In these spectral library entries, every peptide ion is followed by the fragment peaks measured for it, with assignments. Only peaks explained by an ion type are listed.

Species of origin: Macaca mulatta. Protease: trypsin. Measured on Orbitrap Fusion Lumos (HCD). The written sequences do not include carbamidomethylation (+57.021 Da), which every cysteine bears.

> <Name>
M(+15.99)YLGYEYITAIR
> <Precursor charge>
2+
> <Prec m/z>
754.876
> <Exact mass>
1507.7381
#Peak m/z,abundance,Annotation
136.075,7,Y immonium
175.119,6,y1
247.108,5,b2-CH4SO
283.111,41,a2
311.106,34,b2
334.175,5,internal YLG
360.194,11,b3-CH4SO
424.191,37,b3
460.289,13,y4
573.373,8,y5
736.435,21,y6
865.477,28,y7
1028.543,21,y8
1085.563,100,y9
1198.647,51,y10
$$$$
Conf.: 99%

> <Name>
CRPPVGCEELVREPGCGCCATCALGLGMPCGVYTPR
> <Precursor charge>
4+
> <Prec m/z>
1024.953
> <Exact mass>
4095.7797
#Peak m/z,abundance,Annotation
272.171,11,y2
315.111,4,internal PGC
373.219,6,y3
414.182,4,b7^2+
475.232,23,y8^2+
536.284,7,y4
599.774,5,b10^2+
692.375,8,y6
727.356,5,b12^2+
727.862,5,b12^2+ 13C
791.877,14,b13^2+
792.380,18,b13^2+ 13C
852.404,7,y7
948.934,6,b16^2+
949.455,100,y8
977.446,7,b17^2+
1057.463,7,b18^2+
1080.495,13,y9
1091.971,5,y20-H2O^2+
1137.516,55,y10
1172.995,9,b20^2+
1214.515,5,b21-H2O^2+
1223.516,8,b21^2+
1250.597,7,y11
1307.625,22,y12
1339.051,14,b23^2+
1395.599,6,b24^2+
1420.710,6,y13
1424.105,15,b25^2+
1509.166,9,b27^2+
1574.678,7,b28^2+
1575.174,18,b28^2+ 13C
$$$$
Conf.: 99%